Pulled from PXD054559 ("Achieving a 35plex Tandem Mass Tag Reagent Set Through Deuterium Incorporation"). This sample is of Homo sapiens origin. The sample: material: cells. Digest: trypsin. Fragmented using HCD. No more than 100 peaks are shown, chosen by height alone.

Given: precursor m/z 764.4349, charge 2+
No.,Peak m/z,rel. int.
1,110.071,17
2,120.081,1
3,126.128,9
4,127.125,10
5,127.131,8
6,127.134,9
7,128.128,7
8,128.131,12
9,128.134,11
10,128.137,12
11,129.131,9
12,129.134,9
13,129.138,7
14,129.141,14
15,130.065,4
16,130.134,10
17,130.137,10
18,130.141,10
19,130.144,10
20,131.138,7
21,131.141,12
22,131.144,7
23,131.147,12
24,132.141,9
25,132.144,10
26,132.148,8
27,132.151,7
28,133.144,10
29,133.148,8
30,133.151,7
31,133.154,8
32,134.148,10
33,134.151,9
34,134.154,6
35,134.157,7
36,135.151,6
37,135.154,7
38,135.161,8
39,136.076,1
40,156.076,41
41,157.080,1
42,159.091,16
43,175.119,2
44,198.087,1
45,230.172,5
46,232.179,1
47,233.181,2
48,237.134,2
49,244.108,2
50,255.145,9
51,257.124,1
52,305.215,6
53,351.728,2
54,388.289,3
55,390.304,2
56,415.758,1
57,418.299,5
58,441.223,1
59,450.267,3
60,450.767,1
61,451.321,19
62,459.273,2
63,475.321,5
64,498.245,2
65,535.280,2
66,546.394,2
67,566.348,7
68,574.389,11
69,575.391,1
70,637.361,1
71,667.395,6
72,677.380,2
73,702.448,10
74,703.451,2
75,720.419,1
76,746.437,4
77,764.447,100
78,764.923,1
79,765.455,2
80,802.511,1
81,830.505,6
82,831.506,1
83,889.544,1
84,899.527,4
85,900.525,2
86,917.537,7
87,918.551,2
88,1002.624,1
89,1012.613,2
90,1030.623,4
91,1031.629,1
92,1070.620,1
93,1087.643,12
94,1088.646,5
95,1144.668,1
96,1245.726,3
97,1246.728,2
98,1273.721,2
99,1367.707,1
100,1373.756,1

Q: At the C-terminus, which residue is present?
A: Residue: histidine (H).

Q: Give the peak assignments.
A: 156.076 (y1), 110.071 (Imm-H), 159.091 (Imm-W), 129.141 (reporter ion), 1087.643 (b8), 131.141 (reporter ion), 128.131 (reporter ion), 128.137 (reporter ion), 131.147 (reporter ion), 574.389 (b3), 128.134 (reporter ion), 130.144 (reporter ion), 130.137 (reporter ion), 132.144 (reporter ion), 134.148 (reporter ion), 127.125 (reporter ion), 130.134 (reporter ion), 133.144 (reporter ion), 702.448 (b4), 130.141 (reporter ion), 132.141 (reporter ion), 129.131 (reporter ion), 127.134 (reporter ion), 126.128 (reporter ion), 134.151 (reporter ion), 129.134 (reporter ion), 255.145 (y2), 133.154 (reporter ion), 127.131 (reporter ion), 133.148 (reporter ion), 135.161 (reporter ion), 132.148 (reporter ion), 132.151 (reporter ion), 129.138 (reporter ion), 131.138 (reporter ion), 917.537 (b6), 128.128 (reporter ion), 135.154 (reporter ion), 134.157 (reporter ion), 131.144 (reporter ion), 133.151 (reporter ion), 135.151 (reporter ion), 134.154 (reporter ion), 830.505 (b5), 305.215 (tag ion), 418.299 (b1), 475.321 (b2), 1088.646 (b8 13C), 1030.623 (b7), 899.527 (b6-H2O), 1245.726 (a9), 546.394 (a3), 498.245 (y4), 703.451 (b4 13C), 244.108 (internal GW), 237.134 (y2-H2O), 1012.613 (b7-H2O), 1273.721 (b9), 1246.728 (a9 13C), 390.304 (a1), 900.525 (b6-H2O 13C), 575.391 (b3 13C), 831.506 (b5 13C), 157.080 (y1 13C), 441.223 (y3), 1031.629 (b7 13C), 1002.624 (a7), 802.511 (a5), 1070.620 (b8-NH3), 889.544 (a6), 257.124 (internal QQ)

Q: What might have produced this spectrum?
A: [TMTpro]-LGVQQSLGWVH
Probability correct: 99%

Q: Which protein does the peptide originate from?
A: Cyclin-dependent kinases regulatory subunit 2 (CKS2, P33552), residues 46 to 56.